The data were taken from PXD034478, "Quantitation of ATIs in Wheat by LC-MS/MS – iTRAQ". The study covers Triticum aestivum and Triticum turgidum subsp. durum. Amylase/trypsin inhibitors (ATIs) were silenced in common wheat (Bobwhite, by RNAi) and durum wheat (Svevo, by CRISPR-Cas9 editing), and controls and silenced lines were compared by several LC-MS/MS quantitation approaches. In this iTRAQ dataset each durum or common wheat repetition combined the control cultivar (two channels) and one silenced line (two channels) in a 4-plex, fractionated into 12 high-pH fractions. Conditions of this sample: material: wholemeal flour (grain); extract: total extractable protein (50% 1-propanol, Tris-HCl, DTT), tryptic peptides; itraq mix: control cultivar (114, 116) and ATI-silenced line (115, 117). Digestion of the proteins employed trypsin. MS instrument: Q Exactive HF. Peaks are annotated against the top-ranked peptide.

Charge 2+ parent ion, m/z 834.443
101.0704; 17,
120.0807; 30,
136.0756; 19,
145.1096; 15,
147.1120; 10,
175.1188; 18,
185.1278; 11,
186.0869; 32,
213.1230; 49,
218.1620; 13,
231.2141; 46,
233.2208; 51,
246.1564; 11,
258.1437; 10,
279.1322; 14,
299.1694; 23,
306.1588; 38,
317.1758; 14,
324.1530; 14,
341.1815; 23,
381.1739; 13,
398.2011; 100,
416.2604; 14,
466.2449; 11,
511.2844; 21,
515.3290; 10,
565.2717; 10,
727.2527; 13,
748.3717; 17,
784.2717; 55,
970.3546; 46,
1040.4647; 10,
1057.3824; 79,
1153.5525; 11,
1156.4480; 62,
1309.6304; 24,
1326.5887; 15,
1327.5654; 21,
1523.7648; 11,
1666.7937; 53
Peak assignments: 306.1588 = y2, 1309.6304 = y11, 136.0756 = imm Y, 175.1188 = y1, 748.3717 = y6, 145.1096 = intact tag, 416.2604 = b3, 218.1620 = a1, 246.1564 = b1, 1153.5525 = y9, 515.3290 = b4, 1040.4647 = y8
Best hit: [iTRAQ4plex]-TIGVLYELVDDMR, 99%
Mods: an iTRAQ 4-plex tag on the N-terminus; Monoisotopic mass: 1666.8722 Da; Intensity explained: 19%; Cleavages seen: 8 of 12; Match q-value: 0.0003; Order not fixed by the main ion series: Y6-E7, L8-D11